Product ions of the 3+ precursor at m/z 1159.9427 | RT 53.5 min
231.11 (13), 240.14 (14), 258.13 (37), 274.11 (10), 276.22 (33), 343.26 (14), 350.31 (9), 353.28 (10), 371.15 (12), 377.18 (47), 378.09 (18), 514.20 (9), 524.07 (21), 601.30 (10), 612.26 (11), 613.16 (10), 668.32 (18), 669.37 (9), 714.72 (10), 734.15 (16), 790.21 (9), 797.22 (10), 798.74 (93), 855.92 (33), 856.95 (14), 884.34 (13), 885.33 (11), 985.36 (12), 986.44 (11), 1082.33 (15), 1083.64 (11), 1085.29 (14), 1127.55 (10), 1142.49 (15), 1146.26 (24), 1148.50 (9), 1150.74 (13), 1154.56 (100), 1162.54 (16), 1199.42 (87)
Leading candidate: VGITFTPLRPSGTVIIDDERLDVVSEGSFTEK, good
PTMs: none
Formula: C154H249N39O52
Calculated monoisotopic mass: 3476.8039 Da
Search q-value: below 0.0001
Protein's organism: Bacillus subtilis
Stretches of unproven order: V1-T4, F5-D17, D18-E19, R20-D22, G27-S28, E31-K32
Fragment assignments:
y2-H2O: 258.13
y2: 276.22
a4: 343.26
b4-H2O: 353.28
b4: 371.15
y3: 377.18
y4: 524.07
b6-H2O: 601.30
y6: 668.32
y6 M+1: 669.37
y13++: 734.15
y7: 797.22
y15++: 855.92
y8: 884.34
y10: 1082.33

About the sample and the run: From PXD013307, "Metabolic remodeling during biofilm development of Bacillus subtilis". This sample is of Bacillus subtilis subsp. subtilis NCIB 3610 = ATCC 6051 = DSM 10 origin. Sample conditions: strain: NCIB 3610; material: pellicle biofilm cells; time: 28 h. Cleavage enzyme: trypsin. Which fragmentation method? HCD. MS2 resolution: low (0.5 m/z tolerance).